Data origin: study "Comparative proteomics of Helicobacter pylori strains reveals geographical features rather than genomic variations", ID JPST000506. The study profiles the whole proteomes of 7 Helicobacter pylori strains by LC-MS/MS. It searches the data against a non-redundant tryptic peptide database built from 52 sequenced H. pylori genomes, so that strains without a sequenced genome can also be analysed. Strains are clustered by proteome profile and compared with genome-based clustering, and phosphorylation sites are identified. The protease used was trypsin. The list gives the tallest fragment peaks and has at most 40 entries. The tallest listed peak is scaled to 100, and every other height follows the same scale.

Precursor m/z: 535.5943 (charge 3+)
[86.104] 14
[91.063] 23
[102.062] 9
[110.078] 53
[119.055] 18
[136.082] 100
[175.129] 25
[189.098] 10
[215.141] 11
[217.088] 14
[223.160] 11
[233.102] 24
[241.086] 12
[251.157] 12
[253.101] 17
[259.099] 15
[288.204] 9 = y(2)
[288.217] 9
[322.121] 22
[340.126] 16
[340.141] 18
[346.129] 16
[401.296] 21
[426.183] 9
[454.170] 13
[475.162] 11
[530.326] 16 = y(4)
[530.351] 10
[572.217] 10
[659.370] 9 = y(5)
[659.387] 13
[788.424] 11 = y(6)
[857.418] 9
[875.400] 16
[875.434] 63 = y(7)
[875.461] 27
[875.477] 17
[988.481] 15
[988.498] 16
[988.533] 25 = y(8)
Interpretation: YNSDHISEEEIIR
Assignment confidence: 99%
Not ruled out: n/a
Calculated mass: 1603.7478 Da; Error: +8.3 ppm; Backbone bonds with an ion: 6 of 12; Observed mass: 1603.761 Da; Residues whose order the peaks leave open: Y1-H5, E10-I11, I12-R13